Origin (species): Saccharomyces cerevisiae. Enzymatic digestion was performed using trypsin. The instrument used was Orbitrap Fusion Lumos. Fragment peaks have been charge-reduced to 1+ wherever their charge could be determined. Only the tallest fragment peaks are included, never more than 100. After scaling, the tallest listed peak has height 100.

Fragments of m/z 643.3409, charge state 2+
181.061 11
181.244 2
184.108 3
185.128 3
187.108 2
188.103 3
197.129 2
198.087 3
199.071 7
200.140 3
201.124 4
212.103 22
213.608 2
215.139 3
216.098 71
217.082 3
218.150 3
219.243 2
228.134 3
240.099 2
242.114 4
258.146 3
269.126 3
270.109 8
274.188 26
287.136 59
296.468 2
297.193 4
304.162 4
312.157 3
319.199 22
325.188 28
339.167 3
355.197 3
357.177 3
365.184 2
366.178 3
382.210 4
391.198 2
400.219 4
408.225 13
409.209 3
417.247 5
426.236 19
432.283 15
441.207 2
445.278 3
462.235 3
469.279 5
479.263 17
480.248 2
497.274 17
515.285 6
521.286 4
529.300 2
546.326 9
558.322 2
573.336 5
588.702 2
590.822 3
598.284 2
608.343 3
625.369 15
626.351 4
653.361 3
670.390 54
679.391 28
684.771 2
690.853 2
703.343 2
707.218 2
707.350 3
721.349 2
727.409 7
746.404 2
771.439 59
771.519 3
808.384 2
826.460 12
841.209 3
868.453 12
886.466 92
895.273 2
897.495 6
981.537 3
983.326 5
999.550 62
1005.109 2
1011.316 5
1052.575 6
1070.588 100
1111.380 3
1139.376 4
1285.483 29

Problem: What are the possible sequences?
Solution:
  SQAIDTPGVIER, probability 0.99

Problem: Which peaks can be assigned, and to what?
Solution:
304.162  y2
417.247  y3
573.336  y5
670.390  y6
771.439  y7
886.466  y8
999.550  y9
1070.588  y10
216.098  b2
287.136  b3
400.219  b4
653.361  y6-NH3
868.453  y8-H2O
981.537  y9-H2O
1052.575  y10-H2O
590.822  y11-H2O^2
198.087  b2-H2O
199.071  b2-NH3
269.126  b3-H2O
270.109  b3-NH3
382.210  b4-H2O
598.284  b6-H2O
188.103  a2
185.128  int AI
217.082  int DT
355.197  int TPGV

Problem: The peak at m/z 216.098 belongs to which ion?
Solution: m/z 216.098, ion b2, the first 2 residues (SQ), charge 1+.

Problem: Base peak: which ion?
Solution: For m/z 1070.588, the assignment is y10: the last 10 residues (AIDTPGVIER), charge 1+.